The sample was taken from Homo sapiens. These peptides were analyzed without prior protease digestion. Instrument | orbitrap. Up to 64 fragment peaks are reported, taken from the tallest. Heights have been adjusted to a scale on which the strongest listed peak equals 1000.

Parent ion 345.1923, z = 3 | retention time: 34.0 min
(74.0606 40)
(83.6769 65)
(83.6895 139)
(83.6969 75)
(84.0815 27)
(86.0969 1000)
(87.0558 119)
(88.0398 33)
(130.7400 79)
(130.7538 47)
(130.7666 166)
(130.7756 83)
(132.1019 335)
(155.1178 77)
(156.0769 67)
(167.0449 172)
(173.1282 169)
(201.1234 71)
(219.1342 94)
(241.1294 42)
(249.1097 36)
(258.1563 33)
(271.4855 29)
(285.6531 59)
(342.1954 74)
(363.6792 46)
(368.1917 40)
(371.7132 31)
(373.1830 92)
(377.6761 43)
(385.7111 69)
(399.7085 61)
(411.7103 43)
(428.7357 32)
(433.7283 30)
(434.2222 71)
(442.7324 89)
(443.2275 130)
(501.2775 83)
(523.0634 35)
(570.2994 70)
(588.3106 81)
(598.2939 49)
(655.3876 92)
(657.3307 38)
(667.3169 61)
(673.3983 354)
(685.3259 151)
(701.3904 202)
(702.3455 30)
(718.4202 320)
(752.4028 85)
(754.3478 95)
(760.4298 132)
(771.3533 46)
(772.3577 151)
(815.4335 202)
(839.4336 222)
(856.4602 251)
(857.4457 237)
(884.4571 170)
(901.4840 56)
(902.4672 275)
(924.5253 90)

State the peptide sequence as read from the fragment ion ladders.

From precursor m/z 345.1923 and charge 3+, the neutral mass comes to 1032.555 Da.

b ladder, read from the N-terminal end, beginning with a proton (1.007):
b2 258.1563: +257.1490 = a gap that may be E + K, or R + T (this step gives no order)
b3 373.1830: +115.0267 = D
b4 501.2775: +128.0945 = K
b5 588.3106: +87.0331 = S
b6 701.3904: +113.0798 = L/I
b7 815.4335: +114.0431 = N
b8 902.4672: +87.0337 = S
From the last b ion to the whole peptide (MH+ - H2O): 113.08 = L/I

The steps fix [257.1490 Da]DKSLNSL, where a mass stands for residues that they leave open. Any L could be I.

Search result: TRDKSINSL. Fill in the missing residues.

257.1490 Da is TR, whose residues add up to 257.149.
Total: 1032.556 Da calculated, 1032.555 Da from the precursor.

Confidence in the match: 99%
Fragment ions: 74.0606 is a1+ | 84.0815 is immonium K-NH3 | 86.0969 is immonium L/I | 87.0558 is immonium N | 88.0398 is immonium D | 132.1019 is y1+ | 201.1234 is y2-H2O+ | 219.1342 is y2+ | 241.1294 is b2-NH3+ | 258.1563 is b2+ | 285.6531 is b5-H2O++ | 342.1954 is b6-H2O++ | 373.1830 is b3+ | 399.7085 is b7-NH3++ | 442.7324 is b8-H2O++ | 443.2275 is b8-NH3++ | 501.2775 is b4+ | 570.2994 is b5-H2O+ | 588.3106 is b5+ | 673.3983 is a6+ | 701.3904 is b6+ | 815.4335 is b7+ | 884.4571 is b8-H2O+ | 902.4672 is b8+